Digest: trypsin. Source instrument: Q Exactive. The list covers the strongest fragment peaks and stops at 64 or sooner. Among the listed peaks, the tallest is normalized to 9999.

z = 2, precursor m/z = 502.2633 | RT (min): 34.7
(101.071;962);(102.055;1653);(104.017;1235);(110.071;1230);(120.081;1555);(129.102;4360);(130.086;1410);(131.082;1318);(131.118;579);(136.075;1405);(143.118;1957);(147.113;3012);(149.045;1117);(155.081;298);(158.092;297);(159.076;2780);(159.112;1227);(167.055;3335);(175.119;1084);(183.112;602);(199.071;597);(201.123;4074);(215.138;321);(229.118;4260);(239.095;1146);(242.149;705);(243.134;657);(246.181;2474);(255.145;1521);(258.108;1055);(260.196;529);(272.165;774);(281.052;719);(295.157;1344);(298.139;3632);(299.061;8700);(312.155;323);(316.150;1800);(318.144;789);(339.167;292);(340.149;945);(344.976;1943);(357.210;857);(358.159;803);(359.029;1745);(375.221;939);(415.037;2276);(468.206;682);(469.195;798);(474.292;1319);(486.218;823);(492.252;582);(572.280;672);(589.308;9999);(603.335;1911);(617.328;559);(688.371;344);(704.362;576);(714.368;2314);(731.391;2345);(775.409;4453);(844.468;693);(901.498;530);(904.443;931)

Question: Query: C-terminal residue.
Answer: Arginine [R].

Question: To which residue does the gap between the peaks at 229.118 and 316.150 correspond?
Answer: It works out to 87.032, which fits serine (S) (residue mass 87.032).

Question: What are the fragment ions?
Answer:
102.055: E immonium
136.075: Y immonium
158.092: y1-NH3
175.119: y1
201.123: a2
229.118: b2
255.145: y2-NH3
295.157: y5++
298.139: b3-H2O
316.150: b3
318.144: internal-PGY
492.252: y4
572.280: y5-NH3
589.308: y5
688.371: y6
775.409: y7
904.443: y8

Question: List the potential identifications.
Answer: VESVPGYPR
Probability: 99%
Probably mixed in: TGLQEVEVK [z=2] - y1 147.113, b2 159.076, y2 246.181, y3 375.221, y4 474.292, y5 603.335, y6 731.391, y8 901.498